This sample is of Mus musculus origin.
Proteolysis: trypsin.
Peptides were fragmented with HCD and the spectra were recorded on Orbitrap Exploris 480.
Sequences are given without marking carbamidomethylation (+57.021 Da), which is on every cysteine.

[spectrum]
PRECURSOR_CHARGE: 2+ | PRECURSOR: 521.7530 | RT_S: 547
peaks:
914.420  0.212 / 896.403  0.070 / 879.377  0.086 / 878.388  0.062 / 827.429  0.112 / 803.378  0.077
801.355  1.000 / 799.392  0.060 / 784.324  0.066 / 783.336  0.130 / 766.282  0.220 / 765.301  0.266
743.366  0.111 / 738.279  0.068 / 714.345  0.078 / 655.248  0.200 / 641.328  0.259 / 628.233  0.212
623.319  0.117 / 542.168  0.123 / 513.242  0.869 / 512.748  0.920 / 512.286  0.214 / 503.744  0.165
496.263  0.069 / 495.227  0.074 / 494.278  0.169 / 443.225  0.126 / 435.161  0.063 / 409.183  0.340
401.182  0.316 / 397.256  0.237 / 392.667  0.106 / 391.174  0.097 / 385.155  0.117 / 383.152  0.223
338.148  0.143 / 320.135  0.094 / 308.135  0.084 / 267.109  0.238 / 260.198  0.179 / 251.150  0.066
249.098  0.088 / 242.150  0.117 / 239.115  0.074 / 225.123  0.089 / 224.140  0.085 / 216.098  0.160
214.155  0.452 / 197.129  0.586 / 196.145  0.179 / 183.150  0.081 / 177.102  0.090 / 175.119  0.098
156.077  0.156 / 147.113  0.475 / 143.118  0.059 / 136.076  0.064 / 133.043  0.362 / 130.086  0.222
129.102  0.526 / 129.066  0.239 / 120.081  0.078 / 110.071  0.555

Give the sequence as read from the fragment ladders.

The precursor has m/z 521.7530 and charge 2+, which gives a neutral mass of 1041.491 Da.

From a start of water plus a proton (19.018), the y ions read from the C-terminal end:
y1 147.113: +128.095 = K
y2 260.198: +113.085 = L/I
y3 397.256: +137.058 = H
y4 512.286: +115.030 = D
y5 641.328: +129.042 = E
y6 801.355: +160.027 = C(+57.02)
Remainder from the last y ion to MH+: 241.14 = maybe L/I + Q; order not shown

Beginning at a proton (1.007), read the b ions from the N-terminus:
b2 242.150: +241.143 = maybe L/I + Q; order not shown
b? 896.403: +654.253 = a gap that this step does not resolve
Last b ion to whole peptide (MH+, less water): 128.09 = K

Combined: <241.143>CEDHLK. These steps give only the mass of each gap. I and L are not distinguished.

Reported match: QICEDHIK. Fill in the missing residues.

- QI: calculated 241.143, observed 241.143
Calculated mass 1041.491 Da; observed 1041.491 Da.

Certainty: confident, 99%
Interpreted peaks: 147.113: y1, 260.198: y2, 397.256: y3, 512.286: y4, 641.328: y5, 801.355: y6, 401.182: y6++, 242.150: b2, 896.403: b7, 129.102: y1-H2O, 130.086: y1-NH3, 494.278: y4-H2O, 623.319: y5-H2O, 783.336: y6-H2O, 784.324: y6-NH3, 392.667: y6-NH3++, 224.140: b2-H2O, 225.123: b2-NH3, 385.155: b3-NH3, 628.233: b5-H2O, 765.301: b6-H2O, 766.282: b6-NH3, 383.152: b6-H2O++, 878.388: b7-H2O, 879.377: b7-NH3, 214.155: a2, 512.748: precursor-H2O++, 513.242: precursor-NH3++, 251.150: internal-HI, 542.168: internal-CEDH, 110.071: immonium H, 133.043: immonium C(cam)